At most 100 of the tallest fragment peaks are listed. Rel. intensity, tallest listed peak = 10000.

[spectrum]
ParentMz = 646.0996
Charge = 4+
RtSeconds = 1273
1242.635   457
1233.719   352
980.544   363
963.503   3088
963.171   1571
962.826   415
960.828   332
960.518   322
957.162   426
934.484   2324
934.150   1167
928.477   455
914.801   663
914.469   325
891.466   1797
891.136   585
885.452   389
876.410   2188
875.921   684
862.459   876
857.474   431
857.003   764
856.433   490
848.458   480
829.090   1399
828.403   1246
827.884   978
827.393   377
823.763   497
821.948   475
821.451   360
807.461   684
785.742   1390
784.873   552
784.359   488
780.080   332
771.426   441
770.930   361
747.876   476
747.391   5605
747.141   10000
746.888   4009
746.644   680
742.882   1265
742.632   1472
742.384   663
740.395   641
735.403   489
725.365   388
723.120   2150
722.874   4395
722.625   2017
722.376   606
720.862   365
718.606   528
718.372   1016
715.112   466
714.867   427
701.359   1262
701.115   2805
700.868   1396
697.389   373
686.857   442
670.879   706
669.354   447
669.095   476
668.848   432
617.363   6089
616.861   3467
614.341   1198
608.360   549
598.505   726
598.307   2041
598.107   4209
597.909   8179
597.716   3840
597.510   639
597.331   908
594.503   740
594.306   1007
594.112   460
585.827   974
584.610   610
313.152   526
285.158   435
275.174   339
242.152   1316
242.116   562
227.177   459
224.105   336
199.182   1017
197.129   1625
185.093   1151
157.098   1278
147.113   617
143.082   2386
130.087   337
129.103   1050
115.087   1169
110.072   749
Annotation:
110.072,H immonium
199.182,a2
227.177,b2
585.827,y11^2
614.341,y12^2
668.848,b13-H2O^2
669.354,b13-H2O^2 13C
670.879,y13^2
718.372,y21^3
735.403,y14^2
747.391,y22^3
770.930,y15^2
771.426,y15^2 13C
785.742,y23^3
821.451,y16^2
821.948,y16^2 13C
848.458,y8
862.459,y17-NH3^2
Sequence: LLDSGHFAVTAEIGPPKHASAHGIR [high, 90%]
Modified residues: none
Calculated mass: 2580.3561 Da
Error: +5.1 ppm
Intensity explained: 14%
Cleavages seen: 10 of 24
Precursor neutral mass: 2580.369 Da
Order not shown by the fragments: G5-V9, P15-K17, H18-R25

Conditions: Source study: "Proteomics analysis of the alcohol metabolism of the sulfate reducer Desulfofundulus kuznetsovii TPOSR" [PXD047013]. The specimen is from Desulfofundulus sp. TPOSR. The sample: strain: TPOSR (DSM 110707); genome: GCF_011393055.1; material: cells; treatment: lactate (20 mM) as electron donor; time: mid-exponential phase. The sample was digested using trypsin. Recorded with HCD fragmentation (instrument: Orbitrap Exploris 480).